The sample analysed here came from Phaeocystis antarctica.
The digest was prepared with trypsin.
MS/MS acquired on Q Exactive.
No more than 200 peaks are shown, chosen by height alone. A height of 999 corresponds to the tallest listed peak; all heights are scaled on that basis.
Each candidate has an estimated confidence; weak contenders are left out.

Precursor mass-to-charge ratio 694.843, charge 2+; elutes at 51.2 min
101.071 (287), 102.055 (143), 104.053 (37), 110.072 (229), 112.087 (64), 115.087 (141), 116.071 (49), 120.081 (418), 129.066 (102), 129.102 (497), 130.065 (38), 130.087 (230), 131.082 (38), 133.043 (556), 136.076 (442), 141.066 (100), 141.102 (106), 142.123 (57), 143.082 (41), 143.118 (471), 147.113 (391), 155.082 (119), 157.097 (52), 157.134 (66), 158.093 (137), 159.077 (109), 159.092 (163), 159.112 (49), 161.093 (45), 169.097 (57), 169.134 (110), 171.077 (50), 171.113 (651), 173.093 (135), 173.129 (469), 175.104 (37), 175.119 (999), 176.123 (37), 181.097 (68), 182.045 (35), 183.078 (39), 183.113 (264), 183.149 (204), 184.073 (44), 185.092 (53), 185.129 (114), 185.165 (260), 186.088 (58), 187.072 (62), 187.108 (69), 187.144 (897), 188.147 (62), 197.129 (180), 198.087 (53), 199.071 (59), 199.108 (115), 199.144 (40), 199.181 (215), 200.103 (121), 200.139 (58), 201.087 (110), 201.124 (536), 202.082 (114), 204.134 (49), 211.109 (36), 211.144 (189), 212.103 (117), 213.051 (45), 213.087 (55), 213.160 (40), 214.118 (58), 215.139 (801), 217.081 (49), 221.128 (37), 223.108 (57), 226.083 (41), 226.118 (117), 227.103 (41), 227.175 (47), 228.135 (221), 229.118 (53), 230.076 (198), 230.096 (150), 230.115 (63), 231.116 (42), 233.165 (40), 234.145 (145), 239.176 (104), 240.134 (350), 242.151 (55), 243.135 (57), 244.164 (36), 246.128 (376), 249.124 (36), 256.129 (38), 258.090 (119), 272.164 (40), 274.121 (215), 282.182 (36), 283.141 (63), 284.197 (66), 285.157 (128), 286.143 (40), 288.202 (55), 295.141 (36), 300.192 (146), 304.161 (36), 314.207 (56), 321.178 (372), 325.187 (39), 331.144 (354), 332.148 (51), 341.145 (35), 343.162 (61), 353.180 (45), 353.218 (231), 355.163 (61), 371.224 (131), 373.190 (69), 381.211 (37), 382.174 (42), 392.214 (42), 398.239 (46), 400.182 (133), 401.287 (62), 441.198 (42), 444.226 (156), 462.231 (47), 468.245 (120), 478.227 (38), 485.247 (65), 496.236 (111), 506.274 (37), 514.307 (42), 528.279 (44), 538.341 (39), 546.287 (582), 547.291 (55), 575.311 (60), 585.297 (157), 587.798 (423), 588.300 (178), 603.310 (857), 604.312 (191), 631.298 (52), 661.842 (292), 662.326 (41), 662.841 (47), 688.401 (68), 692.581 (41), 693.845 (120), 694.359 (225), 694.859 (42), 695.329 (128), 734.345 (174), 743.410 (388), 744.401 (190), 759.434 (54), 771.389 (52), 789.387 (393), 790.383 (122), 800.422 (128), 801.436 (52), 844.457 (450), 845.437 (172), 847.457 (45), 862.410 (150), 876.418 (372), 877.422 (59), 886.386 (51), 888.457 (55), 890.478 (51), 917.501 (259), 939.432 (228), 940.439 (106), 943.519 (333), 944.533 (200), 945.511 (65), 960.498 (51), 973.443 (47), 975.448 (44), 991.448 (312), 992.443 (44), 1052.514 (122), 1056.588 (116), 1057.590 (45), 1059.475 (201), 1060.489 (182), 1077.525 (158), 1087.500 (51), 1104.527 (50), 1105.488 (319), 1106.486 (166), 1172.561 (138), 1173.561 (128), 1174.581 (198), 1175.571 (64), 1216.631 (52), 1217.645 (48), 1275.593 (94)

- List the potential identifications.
  1. LGLNDSWGPGASSK: 0.99

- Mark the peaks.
  147.113 y1 +K; 234.145 y2 +S; 321.178 y3 +S; 392.214 y4 +A; 546.287 y6 +PG; 603.310 y7 +G; 789.387 y8 +W; 876.418 y9 +S; 991.448 y10 +D; 1105.488 y11 +N; 1275.593 y13 +GL; 171.113 b2 +LG; 284.197 b3 +L; 398.239 b4 +N; 129.102 y1-H2O; 130.087 y1-NH3; 528.279 y6-H2O; 585.297 y7-H2O; 973.443 y10-H2O; 381.211 b4-NH3; 143.118 a2; 212.103 int GPG; 226.118 int PGA; 283.141 int GPGA; 285.157 int GLN; 343.162 int LND; 400.182 int GLND; 159.092 immonium W; 547.291 y6 iso1; 604.312 y7 iso1; 877.422 y9 iso1; 992.443 y10 iso1; 1106.486 y11 iso1